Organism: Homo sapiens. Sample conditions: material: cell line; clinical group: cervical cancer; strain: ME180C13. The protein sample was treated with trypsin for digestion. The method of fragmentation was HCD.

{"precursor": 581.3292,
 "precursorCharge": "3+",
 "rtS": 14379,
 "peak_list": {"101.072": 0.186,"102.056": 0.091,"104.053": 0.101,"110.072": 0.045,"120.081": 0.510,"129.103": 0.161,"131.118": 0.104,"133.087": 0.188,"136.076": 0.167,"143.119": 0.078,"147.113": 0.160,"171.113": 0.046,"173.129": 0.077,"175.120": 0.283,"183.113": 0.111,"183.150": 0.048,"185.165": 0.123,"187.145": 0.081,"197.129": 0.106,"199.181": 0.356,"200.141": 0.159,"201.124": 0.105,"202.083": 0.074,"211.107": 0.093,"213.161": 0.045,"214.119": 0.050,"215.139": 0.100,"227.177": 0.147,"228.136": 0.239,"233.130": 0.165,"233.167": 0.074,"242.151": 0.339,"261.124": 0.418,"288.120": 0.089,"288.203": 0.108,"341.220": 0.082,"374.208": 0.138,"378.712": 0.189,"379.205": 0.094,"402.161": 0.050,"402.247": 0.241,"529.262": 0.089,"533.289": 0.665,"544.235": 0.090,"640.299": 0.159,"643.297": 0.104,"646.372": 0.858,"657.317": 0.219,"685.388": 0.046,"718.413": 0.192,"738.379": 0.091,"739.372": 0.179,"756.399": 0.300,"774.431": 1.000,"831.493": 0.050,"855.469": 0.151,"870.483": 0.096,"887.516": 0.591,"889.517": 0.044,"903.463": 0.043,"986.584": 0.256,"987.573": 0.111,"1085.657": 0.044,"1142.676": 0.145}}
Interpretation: LNSEAAAVVLQLMNIR
Estimated probability: 99%
Mass error: +5.8 ppm
Share of listed intensity explained: 62%
Bond coverage: 10 of 15
Interpreted peaks: 175.120 y1 +R, 288.203 y2 +I, 402.247 y3 +N, 533.289 y4 +M, 646.372 y5 +L, 774.431 y6 +Q, 887.516 y7 +L, 986.584 y8 +V, 1085.657 y9 +V, 228.136 b2 +LN, 657.317 b7, 756.399 b8 +V, 855.469 b9 +V, 379.205 y6-17^2, 870.483 y7-17, 211.107 b2-17, 640.299 b7-17, 738.379 b8-18, 739.372 b8-17, 200.141 a2, 143.119 int(AV-28), 171.113 int(AV), 185.165 int(VL-28), 202.083 int(NS), 213.161 int(VL), 214.119 int(AAA), 242.151 int(LQ), 288.120 int(SEA), 341.220 int(VLQ), 402.161 int(NSEA), 101.072 imm Q, 102.056 imm E, 104.053 imm M